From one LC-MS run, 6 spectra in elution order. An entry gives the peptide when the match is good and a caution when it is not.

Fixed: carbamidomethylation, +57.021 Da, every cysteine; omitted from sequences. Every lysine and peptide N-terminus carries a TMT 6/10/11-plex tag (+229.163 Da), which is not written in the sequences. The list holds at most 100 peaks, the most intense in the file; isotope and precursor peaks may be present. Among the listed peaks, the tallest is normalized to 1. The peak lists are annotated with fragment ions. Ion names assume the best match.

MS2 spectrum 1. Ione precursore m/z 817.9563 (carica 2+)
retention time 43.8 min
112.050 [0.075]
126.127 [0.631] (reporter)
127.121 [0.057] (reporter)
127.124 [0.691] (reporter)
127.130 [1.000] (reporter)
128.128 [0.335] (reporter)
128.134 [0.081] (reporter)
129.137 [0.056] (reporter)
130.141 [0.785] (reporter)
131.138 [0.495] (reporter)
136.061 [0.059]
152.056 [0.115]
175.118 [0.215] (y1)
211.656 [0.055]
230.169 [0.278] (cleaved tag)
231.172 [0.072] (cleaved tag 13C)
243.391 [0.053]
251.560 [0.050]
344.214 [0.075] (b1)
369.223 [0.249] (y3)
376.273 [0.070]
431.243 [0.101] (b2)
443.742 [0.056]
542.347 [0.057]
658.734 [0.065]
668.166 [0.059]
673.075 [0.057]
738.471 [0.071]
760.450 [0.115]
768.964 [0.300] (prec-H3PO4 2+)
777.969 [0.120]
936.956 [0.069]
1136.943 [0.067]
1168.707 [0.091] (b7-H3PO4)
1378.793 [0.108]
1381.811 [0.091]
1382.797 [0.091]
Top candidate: NSPVTKT[Phospho]PPR
Chance of being right: 0.80
Could also be: NSPVT[Phospho]KTPPR [0.10]

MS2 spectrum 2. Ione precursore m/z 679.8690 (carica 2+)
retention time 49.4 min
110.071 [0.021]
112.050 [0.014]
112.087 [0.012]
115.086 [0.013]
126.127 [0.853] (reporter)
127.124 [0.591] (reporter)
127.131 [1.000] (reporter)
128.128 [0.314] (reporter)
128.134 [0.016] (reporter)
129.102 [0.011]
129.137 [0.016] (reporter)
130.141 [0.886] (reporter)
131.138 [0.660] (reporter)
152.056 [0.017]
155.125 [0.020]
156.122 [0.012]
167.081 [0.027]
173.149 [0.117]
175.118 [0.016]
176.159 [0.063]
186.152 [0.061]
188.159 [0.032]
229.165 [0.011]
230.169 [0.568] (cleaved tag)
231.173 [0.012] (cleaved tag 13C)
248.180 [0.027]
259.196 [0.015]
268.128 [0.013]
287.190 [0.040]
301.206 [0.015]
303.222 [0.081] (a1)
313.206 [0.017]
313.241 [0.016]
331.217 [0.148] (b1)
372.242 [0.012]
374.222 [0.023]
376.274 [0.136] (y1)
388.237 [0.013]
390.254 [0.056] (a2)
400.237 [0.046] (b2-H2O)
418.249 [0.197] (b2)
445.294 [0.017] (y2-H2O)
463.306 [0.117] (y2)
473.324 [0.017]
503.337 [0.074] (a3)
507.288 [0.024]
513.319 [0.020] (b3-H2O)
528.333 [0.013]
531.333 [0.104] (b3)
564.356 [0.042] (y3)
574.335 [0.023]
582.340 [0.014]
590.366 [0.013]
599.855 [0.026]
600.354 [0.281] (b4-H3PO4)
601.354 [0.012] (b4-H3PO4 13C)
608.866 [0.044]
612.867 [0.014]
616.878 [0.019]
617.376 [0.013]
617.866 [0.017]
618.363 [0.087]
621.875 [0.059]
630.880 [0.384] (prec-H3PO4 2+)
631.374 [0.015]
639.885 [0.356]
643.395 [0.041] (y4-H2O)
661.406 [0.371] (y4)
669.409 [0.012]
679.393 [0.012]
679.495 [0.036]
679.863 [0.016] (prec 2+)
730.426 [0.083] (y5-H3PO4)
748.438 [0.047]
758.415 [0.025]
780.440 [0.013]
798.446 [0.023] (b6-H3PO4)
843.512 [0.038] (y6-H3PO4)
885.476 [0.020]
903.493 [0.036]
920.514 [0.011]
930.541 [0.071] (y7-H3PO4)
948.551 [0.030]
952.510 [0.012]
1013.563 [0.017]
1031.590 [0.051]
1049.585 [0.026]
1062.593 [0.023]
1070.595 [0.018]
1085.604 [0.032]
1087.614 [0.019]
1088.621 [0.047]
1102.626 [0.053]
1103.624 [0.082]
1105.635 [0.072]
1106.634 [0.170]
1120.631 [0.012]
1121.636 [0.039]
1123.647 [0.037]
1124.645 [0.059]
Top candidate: TSLS[Phospho]PTSK
Chance of being right: 0.99

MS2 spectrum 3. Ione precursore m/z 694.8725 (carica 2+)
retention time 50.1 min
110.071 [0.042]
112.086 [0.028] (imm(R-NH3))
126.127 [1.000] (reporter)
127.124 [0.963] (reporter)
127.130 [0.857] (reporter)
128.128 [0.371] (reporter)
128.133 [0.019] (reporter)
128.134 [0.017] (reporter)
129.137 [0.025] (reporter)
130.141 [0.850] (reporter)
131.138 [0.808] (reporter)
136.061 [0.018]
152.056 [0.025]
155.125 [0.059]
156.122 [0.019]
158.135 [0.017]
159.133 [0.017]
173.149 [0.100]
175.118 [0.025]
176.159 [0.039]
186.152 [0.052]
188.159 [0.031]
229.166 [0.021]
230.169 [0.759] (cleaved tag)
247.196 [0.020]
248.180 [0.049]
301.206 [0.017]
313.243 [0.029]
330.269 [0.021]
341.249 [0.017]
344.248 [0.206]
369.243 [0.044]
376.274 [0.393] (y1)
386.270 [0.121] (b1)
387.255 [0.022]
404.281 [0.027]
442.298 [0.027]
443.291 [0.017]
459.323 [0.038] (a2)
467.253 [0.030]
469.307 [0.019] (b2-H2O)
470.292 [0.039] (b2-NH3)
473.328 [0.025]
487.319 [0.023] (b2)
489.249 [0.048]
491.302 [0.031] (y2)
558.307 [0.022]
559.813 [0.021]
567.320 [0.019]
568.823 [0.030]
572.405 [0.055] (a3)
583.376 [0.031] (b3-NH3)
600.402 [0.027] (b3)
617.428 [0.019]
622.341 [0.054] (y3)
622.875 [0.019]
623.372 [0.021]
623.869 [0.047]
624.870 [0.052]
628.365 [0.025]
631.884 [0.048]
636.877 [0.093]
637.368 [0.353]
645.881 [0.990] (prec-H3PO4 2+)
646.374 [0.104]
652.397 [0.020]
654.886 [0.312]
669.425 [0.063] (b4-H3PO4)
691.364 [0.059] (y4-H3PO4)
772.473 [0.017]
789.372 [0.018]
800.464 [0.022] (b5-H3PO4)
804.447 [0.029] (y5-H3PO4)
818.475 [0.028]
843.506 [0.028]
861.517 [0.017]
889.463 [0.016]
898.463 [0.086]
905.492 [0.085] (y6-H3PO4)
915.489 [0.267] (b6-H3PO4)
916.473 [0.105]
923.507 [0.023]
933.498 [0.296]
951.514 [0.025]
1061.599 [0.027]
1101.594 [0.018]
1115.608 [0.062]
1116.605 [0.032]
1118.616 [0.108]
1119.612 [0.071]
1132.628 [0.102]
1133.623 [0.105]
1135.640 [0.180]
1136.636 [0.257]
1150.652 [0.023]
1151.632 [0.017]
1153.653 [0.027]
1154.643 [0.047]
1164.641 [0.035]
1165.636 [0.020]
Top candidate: RTLS[Phospho]MDK
Chance of being right: 0.99

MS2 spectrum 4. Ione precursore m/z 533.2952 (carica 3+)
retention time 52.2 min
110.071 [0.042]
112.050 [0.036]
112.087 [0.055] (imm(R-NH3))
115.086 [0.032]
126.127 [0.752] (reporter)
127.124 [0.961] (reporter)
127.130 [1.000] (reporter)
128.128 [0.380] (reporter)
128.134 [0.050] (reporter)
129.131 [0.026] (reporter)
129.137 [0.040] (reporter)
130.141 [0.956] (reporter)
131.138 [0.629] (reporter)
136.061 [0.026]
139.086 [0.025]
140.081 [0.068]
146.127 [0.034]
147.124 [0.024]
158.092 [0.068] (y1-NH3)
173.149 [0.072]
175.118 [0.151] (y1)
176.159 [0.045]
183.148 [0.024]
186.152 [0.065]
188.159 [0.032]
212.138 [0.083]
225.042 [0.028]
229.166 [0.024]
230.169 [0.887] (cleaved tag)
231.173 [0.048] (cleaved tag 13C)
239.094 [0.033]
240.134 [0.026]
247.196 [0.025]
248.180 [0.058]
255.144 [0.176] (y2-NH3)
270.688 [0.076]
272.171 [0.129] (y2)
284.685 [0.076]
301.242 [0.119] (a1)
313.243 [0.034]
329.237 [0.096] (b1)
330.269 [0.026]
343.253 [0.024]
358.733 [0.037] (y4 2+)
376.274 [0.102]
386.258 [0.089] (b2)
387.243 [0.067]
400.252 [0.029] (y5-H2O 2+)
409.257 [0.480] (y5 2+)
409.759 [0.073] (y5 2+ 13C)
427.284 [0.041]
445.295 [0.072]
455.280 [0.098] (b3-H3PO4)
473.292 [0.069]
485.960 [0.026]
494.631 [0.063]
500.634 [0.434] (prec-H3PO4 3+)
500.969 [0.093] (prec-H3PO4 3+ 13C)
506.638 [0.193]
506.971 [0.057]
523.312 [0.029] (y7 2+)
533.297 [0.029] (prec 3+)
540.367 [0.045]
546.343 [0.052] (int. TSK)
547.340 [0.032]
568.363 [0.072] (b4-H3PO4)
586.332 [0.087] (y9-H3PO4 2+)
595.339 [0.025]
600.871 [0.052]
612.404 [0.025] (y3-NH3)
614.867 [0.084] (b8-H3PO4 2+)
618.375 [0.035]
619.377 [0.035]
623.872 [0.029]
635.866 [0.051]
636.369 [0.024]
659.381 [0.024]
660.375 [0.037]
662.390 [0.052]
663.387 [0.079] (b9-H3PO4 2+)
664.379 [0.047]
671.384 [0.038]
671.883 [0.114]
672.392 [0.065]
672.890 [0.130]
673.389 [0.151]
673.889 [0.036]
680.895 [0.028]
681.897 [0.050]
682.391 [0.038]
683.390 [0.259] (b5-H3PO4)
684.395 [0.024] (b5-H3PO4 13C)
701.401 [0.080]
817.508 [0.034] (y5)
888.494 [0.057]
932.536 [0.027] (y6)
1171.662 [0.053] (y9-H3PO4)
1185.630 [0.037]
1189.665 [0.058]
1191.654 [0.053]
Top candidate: VGS[Phospho]LDTSKPR
Chance of being right: 0.99

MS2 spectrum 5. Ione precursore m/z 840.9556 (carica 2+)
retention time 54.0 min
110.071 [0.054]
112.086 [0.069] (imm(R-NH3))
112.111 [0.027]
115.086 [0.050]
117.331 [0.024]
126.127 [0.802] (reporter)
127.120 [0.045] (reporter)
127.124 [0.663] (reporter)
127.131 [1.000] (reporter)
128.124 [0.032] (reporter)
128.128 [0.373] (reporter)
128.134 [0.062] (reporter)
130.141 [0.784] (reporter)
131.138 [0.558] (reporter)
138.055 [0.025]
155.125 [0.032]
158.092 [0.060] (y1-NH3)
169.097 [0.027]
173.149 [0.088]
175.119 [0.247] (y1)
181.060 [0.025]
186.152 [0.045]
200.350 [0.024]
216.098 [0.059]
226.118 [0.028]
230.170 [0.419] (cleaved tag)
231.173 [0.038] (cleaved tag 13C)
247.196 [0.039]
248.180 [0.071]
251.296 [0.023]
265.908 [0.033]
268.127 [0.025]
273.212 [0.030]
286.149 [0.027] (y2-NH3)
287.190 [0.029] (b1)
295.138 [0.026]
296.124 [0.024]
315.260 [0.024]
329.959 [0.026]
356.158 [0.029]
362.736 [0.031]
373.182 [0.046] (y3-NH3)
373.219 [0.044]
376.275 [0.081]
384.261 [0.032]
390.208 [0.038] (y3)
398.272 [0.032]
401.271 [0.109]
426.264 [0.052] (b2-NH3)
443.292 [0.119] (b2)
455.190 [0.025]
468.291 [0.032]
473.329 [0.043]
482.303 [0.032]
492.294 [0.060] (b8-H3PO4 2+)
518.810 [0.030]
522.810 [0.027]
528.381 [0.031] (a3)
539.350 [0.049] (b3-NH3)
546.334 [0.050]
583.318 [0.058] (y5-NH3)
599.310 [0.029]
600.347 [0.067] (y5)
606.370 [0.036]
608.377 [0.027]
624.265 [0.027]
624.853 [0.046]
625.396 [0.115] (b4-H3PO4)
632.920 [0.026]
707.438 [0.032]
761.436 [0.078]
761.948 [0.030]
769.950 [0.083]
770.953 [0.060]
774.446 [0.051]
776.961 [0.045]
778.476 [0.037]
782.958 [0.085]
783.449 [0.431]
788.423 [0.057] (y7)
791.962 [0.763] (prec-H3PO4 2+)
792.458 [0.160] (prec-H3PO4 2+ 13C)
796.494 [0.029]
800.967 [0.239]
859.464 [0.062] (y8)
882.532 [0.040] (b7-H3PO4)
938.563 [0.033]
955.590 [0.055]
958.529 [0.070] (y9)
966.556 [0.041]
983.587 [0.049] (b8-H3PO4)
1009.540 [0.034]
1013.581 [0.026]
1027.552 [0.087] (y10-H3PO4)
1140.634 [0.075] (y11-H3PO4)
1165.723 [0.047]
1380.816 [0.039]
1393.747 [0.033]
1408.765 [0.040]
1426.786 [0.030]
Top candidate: GRLS[Phospho]VASTPISQR
Chance of being right: 0.99

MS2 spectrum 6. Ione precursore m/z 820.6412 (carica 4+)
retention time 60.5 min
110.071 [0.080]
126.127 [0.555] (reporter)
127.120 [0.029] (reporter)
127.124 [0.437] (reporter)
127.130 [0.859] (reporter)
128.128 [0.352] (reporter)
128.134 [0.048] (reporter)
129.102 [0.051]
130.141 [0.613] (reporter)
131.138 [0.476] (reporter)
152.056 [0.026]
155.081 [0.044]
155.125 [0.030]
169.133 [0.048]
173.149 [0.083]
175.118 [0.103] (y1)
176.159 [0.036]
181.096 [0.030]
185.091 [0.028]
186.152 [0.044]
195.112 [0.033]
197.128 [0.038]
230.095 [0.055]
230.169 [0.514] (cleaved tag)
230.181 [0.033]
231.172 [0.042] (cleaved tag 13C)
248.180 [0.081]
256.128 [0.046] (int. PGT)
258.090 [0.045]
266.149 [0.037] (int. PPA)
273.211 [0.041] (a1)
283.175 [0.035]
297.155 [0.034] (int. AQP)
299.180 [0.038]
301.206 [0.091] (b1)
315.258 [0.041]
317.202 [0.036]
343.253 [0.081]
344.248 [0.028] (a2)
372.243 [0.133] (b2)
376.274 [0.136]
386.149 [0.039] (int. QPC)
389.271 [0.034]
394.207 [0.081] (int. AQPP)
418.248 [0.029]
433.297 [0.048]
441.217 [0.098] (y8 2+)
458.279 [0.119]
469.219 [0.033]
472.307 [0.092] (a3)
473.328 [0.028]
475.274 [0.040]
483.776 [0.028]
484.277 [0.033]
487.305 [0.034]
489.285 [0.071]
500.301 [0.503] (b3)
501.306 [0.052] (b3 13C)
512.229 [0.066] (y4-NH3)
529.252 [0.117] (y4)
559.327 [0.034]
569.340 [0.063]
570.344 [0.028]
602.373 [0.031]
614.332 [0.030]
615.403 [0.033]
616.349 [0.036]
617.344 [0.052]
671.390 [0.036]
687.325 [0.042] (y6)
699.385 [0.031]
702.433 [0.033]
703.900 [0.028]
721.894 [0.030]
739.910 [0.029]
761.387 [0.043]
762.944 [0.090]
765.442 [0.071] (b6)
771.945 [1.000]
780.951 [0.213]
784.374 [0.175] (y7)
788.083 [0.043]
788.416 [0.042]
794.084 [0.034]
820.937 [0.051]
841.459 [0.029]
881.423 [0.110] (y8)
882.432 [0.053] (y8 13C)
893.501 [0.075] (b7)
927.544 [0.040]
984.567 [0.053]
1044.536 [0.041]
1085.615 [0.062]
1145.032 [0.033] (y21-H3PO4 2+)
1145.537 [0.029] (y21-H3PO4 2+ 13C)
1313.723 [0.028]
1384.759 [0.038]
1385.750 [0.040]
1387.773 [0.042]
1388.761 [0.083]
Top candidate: AAQPPAQPCQLCGRS[Phospho]PLGEAPPGTPPCR
Chance of being right: 0.90

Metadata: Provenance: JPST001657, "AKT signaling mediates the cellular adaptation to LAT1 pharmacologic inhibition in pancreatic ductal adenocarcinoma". Material from Homo sapiens was analysed. Proteins were proteolysed with trypsin. Spectra were acquired on Q Exactive.